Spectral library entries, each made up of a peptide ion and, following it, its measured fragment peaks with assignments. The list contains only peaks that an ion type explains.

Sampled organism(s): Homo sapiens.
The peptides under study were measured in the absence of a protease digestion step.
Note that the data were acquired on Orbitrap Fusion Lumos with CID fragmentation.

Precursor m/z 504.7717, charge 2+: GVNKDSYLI
877.440 : 100 b8
852.445 : 36 y7
439.223 : 34 b8++
764.355 : 23 b7
245.185 : 8 y2
430.712 : 7 b8-NH3++
399.233 : 7 b4
601.296 : 4 b6
243.145 : 4 a3
738.401 : 3 y6
860.416 : 3 b8-NH3
408.247 : 2 y3
Conf.: high
Could also be: RELSDYLL, very low